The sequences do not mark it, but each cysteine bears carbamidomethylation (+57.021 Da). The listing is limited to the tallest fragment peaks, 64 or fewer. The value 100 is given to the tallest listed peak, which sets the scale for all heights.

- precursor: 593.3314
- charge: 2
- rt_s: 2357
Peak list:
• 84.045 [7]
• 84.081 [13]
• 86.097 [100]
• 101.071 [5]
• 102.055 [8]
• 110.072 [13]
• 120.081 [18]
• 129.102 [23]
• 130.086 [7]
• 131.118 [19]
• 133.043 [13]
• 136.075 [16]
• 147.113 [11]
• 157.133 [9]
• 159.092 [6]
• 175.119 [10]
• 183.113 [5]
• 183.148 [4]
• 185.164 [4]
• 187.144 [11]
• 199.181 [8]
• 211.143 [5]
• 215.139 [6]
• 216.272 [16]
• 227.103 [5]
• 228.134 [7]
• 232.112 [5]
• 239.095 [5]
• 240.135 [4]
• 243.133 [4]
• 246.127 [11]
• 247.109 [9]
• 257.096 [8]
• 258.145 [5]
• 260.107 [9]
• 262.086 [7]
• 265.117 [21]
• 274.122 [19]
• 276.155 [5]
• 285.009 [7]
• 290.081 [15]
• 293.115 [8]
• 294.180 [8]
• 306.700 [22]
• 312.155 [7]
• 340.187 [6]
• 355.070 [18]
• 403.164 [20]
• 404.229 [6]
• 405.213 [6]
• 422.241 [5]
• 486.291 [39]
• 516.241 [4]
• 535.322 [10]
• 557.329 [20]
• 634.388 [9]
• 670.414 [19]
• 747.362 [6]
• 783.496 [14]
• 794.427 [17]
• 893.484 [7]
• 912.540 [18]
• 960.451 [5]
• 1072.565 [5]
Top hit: ICEILAPLEK (99%)
PTMs: only the fixed ones
Monoisotopic mass: 1184.6475 Da
Precursor error: +0.6 ppm
Backbone bonds with an ion: 8 of 9
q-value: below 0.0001
Protein's organism: Giardia duodenalis
Precursor neutral mass: 1184.648 Da
Residues the ladder does not order: P7-L8
Identified fragments: y1 = 147.11, y2 = 276.16, y4 = 486.29, y5 = 557.33, y6 = 670.41, y7 = 783.50, y8 = 912.54, y9 = 1072.57, b2 = 274.12, b3 = 403.16, y1-H2O = 129.10, y1-NH3 = 130.09, y2-H2O = 258.15, a2 = 246.13, PLE internal = 340.19, immonium E-H2O = 84.05, immonium K-NH3 = 84.08, immonium L/I = 86.10, immonium E = 102.06, immonium C(cam) = 133.04

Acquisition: Source species: Giardia duodenalis assemblage B. Sample details: strain: WBC6; material: trophozoites; genotype: wild type (untransfected); medium: modified TYI-S-33. The protease here was trypsin. The instrument was Q Exactive HF, and the fragmentation method was HCD.